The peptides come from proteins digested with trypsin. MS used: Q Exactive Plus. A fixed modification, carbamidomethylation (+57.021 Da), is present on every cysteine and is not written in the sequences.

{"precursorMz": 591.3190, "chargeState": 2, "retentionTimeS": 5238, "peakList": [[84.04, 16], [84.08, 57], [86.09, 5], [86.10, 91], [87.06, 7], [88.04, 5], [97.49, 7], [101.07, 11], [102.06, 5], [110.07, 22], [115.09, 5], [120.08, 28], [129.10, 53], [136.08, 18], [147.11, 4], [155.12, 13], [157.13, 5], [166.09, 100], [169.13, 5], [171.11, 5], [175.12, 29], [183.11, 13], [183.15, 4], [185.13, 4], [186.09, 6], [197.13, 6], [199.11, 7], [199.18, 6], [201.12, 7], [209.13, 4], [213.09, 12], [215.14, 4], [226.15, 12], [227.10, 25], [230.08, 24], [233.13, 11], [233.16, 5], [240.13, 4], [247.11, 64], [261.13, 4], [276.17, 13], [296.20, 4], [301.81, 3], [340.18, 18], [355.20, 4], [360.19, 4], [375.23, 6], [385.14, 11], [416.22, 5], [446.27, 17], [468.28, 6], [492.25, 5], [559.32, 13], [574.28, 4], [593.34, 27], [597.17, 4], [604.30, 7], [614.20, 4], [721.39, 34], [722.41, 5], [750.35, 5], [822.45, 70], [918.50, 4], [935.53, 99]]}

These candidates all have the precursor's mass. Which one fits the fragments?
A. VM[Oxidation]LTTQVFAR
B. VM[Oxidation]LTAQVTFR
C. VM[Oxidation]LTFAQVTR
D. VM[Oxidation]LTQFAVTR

Result: D, VM[Oxidation]LTQFAVTR. Match counts for b and y ions: 6 for A, 6 for B, 8 for C and 10 for D.

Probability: 0.99
Explained peaks:
- immonium Q-NH3, 84.04
- immonium L/I, 86.10
- immonium Q, 101.07
- immonium F, 120.08
- AV internal, 171.11
- y1, 175.12
- b2-CH4SO, 183.11
- LT-H2O internal, 197.13
- VT internal, 201.12
- LT internal, 215.14
- M[Oxidation]L-CO internal, 233.13
- b2, 247.11
- M[Oxidation]L internal, 261.13
- y2, 276.17
- b3-CH4SO, 296.20
- b3, 360.19
- y3, 375.23
- y4, 446.27
- precursor-CH4SO++, 559.32
- y5, 593.34
- y6, 721.39
- y7, 822.45
- y8-NH3, 918.50
- y8, 935.53